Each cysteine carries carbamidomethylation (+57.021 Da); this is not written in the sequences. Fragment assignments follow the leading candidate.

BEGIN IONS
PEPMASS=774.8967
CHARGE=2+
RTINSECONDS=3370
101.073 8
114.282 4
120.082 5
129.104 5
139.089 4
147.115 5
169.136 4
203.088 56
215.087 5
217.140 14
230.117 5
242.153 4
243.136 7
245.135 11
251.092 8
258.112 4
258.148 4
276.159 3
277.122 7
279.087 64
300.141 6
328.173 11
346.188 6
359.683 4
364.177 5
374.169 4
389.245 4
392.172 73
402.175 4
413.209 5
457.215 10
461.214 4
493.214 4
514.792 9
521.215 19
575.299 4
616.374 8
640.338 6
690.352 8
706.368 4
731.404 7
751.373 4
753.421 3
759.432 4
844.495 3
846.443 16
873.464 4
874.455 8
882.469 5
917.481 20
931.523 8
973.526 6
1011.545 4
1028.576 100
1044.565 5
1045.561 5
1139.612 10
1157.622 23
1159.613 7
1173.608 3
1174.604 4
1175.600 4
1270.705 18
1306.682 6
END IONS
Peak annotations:
129.104  y1-H2O
147.115  y1
215.087  b2-CH4SO
217.140  internal ML-CO
243.136  internal LE
245.135  internal ML
251.092  a2
258.148  y2-H2O
276.159  y2
279.087  b2
328.173  b3-CH4SO
364.177  a3
389.245  y3
392.172  b3
413.209  internal PSID
457.215  b4-CH4SO
514.792  y9 2+
521.215  b4
616.374  y5
640.338  internal PSIDNL
731.404  y6
844.495  y7
931.523  y8
1011.545  y9-NH3
1028.576  y9
1139.612  y10-H2O
1157.622  y10
1270.705  y11
Top hit: M[+15.9949]MLEPSIDNLLEK
Estimated probability: 70%
Not ruled out: MM[+15.9949]LEPSIDNLLEK, 30%
The peaks do not settle the modification site.
Protein match: DNA-directed RNA polymerase subunit omega (rpoZ, A0AAW9K9V3) | Residues: 1-13 | Organism: Carnobacterium maltaromaticum

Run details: Sample conditions: material: bacterial cells; medium: meat simulation medium; time: exponential growth phase. Enzyme: trypsin. Measured on Q Exactive HF-X (HCD).